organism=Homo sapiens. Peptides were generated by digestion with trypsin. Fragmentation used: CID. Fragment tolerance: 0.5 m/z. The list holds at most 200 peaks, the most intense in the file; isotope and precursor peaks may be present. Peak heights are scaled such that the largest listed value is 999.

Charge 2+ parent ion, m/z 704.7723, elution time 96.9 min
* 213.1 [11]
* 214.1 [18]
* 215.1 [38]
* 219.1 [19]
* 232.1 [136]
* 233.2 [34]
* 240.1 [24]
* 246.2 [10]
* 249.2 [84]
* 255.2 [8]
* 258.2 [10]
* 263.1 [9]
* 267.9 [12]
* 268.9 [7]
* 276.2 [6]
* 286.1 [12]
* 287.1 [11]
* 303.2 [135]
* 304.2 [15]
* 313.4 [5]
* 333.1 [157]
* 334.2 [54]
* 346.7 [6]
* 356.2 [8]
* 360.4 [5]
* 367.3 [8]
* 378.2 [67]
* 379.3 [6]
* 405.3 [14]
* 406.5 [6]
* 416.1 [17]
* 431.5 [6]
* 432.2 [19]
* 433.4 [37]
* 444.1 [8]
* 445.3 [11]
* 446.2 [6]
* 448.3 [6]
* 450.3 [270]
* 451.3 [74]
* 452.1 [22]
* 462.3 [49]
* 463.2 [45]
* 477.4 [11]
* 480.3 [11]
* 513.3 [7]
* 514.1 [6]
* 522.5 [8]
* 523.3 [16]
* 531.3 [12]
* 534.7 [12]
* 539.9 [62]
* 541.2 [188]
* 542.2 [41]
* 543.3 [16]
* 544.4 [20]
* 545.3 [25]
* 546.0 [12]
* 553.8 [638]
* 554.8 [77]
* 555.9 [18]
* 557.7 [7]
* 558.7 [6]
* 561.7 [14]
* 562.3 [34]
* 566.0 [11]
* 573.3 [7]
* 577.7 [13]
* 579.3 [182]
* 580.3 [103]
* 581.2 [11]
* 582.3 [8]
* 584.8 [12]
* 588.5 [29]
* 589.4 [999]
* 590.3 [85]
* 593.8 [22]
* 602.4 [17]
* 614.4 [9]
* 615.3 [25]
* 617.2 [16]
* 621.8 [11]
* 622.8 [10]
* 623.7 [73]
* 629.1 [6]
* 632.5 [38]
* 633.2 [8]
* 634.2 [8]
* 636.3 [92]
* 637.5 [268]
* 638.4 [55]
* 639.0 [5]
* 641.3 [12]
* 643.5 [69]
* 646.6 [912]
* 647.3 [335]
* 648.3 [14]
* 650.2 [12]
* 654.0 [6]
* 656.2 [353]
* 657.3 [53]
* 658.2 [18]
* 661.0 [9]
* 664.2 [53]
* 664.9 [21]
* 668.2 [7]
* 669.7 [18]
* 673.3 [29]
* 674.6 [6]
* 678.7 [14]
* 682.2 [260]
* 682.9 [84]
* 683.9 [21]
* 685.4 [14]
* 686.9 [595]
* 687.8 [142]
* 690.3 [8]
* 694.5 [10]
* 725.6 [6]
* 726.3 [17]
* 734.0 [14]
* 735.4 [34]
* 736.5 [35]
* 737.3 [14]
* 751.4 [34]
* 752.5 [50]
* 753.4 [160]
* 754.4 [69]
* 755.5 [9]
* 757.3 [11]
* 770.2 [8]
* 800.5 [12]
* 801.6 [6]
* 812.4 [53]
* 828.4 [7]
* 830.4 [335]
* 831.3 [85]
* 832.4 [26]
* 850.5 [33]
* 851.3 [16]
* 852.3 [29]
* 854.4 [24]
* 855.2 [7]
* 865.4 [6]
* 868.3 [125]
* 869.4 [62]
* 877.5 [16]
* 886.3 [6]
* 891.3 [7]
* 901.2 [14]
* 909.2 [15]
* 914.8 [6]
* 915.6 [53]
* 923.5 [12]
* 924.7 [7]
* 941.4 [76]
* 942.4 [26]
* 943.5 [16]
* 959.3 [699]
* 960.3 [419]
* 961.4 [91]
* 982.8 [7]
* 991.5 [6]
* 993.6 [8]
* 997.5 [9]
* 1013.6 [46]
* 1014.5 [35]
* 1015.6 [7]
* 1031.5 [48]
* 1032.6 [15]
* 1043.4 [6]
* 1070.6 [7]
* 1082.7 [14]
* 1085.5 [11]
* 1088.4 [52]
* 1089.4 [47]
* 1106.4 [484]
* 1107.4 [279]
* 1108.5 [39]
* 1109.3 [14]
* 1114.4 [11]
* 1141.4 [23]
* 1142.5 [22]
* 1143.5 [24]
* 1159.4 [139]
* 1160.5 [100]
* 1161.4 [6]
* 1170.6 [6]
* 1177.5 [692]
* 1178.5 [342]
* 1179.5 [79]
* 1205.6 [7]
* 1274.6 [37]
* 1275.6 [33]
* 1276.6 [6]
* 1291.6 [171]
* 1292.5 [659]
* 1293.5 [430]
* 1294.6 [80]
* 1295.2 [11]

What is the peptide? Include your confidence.
M(ox)TEYDC(pam)EFANV, 90%

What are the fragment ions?
mz,ion
215.1,y_2-NH3
232.1,y_2
249.2,b_2
303.2,y_3
378.2,b_3
379.3,b_3 13C
450.3,y_4
451.3,y_4 13C
541.2,b_4
542.2,b_4 13C
562.3,y_5-NH3
579.3,y_5
656.2,b_5
657.3,b_5 13C
735.4,y_6-H2O
753.4,y_6
754.4,y_6 13C
812.4,b_6-H2O
830.4,b_6
831.3,b_6 13C
850.5,y_7-H2O
851.3,y_7-H2O 13C
868.3,y_7
869.4,y_7 13C
941.4,b_7-H2O
942.4,b_7-H2O 13C
959.3,b_7
960.3,b_7 13C
1031.5,y_8
1032.6,y_8 13C
1088.4,b_8-H2O
1106.4,b_8
1107.4,b_8 13C
1143.5,y_9-NH3
1159.4,b_9-H2O
1177.5,b_9
1178.5,b_9 13C
1274.6,b_10-NH3
1275.6,b_10-NH3 13C
1291.6,b_10

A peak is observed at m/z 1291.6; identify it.
The signal at m/z 1291.6 corresponds to b_10, namely the first 10 residues (MTEYDCEFAN), charge 1+.